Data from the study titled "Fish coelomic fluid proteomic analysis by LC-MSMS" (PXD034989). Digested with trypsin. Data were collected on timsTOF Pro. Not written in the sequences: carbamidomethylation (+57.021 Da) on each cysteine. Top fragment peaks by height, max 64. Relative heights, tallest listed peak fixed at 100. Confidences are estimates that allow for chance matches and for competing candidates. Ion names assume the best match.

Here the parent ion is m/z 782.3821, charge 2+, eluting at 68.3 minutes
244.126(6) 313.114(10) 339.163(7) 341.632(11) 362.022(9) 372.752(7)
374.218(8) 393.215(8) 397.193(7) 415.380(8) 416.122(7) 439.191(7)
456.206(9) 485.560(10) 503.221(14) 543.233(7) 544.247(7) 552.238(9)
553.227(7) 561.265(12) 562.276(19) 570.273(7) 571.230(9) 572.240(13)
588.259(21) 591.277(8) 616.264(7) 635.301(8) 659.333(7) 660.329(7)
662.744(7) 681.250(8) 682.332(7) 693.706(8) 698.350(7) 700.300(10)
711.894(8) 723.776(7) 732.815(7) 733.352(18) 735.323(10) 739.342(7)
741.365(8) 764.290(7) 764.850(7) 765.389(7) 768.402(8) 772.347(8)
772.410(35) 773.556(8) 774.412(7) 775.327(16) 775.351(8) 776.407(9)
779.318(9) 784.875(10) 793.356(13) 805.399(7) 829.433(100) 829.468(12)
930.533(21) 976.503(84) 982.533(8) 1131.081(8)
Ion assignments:
b3-H2O: 313.11
y4: 562.28
b6-NH3: 571.23
b6: 588.26
b7: 735.32
y6: 772.41
b8-NH3: 775.33
y7: 829.43
y8: 976.50
Proposed sequence: DTNSGLFGPIQVCR
Conf.: 0.90
Mods: only the fixed ones; Monoisotopic mass: 1562.7511 Da; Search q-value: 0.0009; Measured neutral mass: 1562.750 Da; Order not shown by the fragments: D1-L6, P9-I10, Q11-R14